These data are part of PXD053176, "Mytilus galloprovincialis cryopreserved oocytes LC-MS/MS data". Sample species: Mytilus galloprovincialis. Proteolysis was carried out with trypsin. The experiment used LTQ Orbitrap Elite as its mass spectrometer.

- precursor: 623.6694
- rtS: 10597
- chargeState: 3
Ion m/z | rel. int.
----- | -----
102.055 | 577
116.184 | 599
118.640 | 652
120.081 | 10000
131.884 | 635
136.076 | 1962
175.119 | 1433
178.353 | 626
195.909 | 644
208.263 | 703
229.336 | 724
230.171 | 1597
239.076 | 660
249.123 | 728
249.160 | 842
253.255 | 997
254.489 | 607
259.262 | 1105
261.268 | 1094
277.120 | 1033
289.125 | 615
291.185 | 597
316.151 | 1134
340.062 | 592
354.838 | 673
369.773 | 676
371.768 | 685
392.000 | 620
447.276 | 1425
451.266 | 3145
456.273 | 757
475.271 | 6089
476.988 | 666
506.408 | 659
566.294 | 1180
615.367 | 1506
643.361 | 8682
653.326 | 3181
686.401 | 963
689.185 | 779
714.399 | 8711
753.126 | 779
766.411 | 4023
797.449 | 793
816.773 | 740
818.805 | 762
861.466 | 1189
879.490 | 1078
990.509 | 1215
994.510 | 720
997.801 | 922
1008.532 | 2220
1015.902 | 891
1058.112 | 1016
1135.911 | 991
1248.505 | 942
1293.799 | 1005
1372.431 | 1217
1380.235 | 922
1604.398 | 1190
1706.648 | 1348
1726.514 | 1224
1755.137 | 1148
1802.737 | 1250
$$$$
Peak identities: y1 175.119, y3 451.266, y4 566.294, y5 653.326, y6 766.411, y7 879.490, y8 1008.532, b3 475.271, b5 643.361, b6 714.399, b7 861.466, b8 990.509, a3 447.276, a5 615.367, a6 686.401, int. FE-28 249.123, int. FE 277.120, int. LSD 316.151, E immonium 102.055, F immonium 120.081, Y immonium 136.076, intact tag 230.171
Rank 1: (tmt)-SGTPAAFEILSDYIR, probability 99%
PTMs: a TMT 6/10/11-plex tag on the N-terminus
Matched intensity: 64%
Source protein: Vitellogenin (MGAL_10B083961, A0A8B6F3S5)
Location: 426-440
Protein's organism: Mytilus galloprovincialis
Measured neutral mass: 1867.986 Da